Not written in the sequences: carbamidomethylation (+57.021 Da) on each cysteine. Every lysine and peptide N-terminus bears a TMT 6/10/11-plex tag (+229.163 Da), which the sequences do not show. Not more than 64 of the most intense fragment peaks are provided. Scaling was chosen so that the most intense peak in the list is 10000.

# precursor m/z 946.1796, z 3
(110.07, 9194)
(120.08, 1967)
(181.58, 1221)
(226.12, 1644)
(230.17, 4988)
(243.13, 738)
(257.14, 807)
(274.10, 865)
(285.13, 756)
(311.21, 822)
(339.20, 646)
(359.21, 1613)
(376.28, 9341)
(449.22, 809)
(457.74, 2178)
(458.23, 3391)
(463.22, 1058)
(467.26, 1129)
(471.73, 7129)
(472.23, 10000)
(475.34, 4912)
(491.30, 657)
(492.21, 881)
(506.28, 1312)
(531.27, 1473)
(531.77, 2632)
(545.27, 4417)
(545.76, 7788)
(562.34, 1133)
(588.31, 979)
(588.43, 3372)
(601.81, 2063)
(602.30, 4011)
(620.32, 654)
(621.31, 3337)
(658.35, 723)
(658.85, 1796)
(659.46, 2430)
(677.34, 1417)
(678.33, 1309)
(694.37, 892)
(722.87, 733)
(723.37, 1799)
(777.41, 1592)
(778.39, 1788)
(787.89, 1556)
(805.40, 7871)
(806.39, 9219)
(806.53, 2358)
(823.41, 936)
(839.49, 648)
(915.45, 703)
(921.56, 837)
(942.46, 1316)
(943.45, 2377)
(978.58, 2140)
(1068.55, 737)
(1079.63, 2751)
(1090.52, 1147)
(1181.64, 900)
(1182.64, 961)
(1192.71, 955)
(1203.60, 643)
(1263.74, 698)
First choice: EFNGQHFILEEAITGDFALVK
Match probability: 99%
Runners-up: none in contention
Elemental formula: C126[13C]8H204N28[15N]2O37
Monoisotopic mass: 2835.5213 Da
Intensity explained: 54%
Cleavages seen: 20 of 20
Species: Mus musculus
Measured neutral mass: 2835.517 Da
Residues the ladder does not order: none
Labelled peaks: 110.07 Imm-H | 120.08 Imm-F | 230.17 cleaved tag | 243.13 internal-LE | 257.14 internal-HF-CO | 274.10 internal-TGD | 285.13 internal-HF | 359.21 b1 | 376.28 y1 | 463.22 b6-NH3++ | 471.73 b6++ | 475.34 y2 | 506.28 b2 | 545.27 b7++ | 588.43 y3 | 601.81 b8++ | 620.32 b3 | 658.35 b9++ | 659.46 y4 | 677.34 b4 | 722.87 b10++ | 777.41 a5 | 778.39 b11-H2O++ | 805.40 b5 | 806.53 y5 | 921.56 y6 | 942.46 b6 | 978.58 y7 | 1079.63 y8 | 1192.71 y9 | 1263.74 y10

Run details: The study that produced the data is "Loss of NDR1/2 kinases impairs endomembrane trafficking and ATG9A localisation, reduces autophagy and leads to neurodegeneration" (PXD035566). The sample derives from Mus musculus. The proteins had been digested by trypsin. Mass spectrometer: Orbitrap Eclipse. Fragmentation method: HCD.